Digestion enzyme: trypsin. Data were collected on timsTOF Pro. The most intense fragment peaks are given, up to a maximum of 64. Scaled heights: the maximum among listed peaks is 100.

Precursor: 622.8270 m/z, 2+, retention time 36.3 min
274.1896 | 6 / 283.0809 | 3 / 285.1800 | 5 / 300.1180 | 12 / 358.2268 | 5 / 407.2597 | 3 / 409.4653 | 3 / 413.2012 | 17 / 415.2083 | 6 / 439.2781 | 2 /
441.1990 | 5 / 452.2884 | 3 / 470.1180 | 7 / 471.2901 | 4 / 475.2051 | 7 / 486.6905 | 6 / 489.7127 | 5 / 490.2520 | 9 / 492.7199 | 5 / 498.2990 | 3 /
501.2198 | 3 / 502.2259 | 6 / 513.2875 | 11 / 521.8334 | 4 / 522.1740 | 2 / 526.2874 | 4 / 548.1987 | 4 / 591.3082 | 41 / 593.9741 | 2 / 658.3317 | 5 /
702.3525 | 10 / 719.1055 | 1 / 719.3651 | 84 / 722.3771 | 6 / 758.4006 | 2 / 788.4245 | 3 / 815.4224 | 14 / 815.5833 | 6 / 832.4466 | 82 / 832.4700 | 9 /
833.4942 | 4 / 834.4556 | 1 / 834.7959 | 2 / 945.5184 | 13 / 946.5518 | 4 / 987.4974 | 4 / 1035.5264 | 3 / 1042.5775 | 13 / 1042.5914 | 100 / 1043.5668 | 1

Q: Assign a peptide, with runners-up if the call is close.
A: {"SDPLIQTDTVR": "very high, 99%"}

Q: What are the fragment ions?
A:
y2	274.1896
b3	300.1180
b4	413.2012
int(PLIQ)	452.2884
y9-NH3²⁺	513.2875
b5	526.2874
y5	591.3082
y6-NH3	702.3525
y6	719.3651
y7-NH3	815.4224
y7	832.4466
y8	945.5184
y9	1042.5914

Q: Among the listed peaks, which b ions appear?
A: b3, b4 and b5.